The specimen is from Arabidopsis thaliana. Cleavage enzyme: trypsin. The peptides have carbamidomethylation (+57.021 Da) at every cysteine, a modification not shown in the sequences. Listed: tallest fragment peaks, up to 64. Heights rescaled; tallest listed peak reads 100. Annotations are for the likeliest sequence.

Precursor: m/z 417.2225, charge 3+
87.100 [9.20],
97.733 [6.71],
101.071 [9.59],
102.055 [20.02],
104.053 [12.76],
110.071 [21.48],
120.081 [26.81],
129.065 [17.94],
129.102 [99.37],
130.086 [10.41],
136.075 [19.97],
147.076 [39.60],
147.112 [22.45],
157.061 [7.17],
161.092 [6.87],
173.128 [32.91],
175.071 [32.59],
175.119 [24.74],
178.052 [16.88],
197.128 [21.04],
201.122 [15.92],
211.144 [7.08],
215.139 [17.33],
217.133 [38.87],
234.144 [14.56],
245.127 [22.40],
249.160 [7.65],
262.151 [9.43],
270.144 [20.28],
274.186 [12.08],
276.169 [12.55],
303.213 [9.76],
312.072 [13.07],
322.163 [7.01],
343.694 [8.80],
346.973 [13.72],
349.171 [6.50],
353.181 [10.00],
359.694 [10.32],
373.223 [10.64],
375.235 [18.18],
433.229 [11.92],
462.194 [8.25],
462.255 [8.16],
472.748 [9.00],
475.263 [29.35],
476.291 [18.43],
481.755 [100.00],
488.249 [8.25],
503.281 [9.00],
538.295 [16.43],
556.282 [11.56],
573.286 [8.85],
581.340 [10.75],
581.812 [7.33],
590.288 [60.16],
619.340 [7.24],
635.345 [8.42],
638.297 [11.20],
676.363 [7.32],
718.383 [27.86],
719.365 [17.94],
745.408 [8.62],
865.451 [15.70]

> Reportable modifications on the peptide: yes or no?
Yes. Reportable: deamidation on N7.

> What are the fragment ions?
{"147.112": "y1+", "303.213": "y2+", "475.263": "y4+", "590.288": "y5+", "718.383": "y6+", "359.694": "y6++", "865.451": "y7+", "433.229": "y7++", "481.755": "y8++", "538.295": "y9++", "581.812": "y10++", "175.071": "b2+", "129.102": "y1-H2O+", "130.086": "y1-NH3+", "472.748": "y8-H2O++", "157.061": "b2-H2O+", "270.144": "b3-H2O+", "147.076": "a2+", "373.223": "int(PFK)", "488.249": "int(PFKN[Deamidated])", "120.081": "imm F"}

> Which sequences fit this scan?
SSLPFKN[Deamidated]GDRK
Est. probability: 99%

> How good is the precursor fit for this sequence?
The calculated m/z comes out at 417.2227, for an error of -0.5 ppm.